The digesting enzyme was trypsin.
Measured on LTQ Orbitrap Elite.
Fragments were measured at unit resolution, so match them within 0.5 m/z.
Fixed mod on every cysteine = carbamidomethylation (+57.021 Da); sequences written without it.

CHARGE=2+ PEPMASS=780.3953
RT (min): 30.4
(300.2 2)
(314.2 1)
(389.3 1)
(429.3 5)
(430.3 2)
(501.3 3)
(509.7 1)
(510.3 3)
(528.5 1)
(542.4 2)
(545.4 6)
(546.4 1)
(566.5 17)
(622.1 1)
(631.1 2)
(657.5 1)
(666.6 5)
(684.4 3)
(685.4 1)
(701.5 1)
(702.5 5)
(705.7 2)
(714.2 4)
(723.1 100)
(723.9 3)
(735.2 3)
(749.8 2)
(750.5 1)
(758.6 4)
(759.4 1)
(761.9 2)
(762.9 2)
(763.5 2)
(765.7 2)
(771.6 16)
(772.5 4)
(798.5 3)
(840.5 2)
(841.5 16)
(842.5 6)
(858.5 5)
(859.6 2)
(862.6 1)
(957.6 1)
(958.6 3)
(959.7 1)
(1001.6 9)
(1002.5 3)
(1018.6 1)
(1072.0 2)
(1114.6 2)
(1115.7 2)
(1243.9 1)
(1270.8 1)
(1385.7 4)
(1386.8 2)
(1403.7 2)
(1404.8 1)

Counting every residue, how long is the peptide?
Length: 13 residues.

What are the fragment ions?
545.4  y4
858.5  y7 +PSE
566.5  y9++ +LC
666.6  y11++ +AE
723.1  y12++ +L
300.2  b3 +DLA
429.3  b4 +E
542.4  b5 +L
702.5  b6 +C
1385.7  b12
841.5  y7-NH3
1001.6  y8-NH3
1114.6  y9-NH3
684.4  b6-H2O
771.6  precursor-H2O++
430.3  b4 13C
546.4  y4 13C
685.4  b6-H2O 13C
842.5  y7-NH3 13C
859.6  y7 13C
1002.5  y8-NH3 13C
1115.7  y9-NH3 13C
1386.8  b12 13C

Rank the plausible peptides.
DLAELCPSETLRR 0.99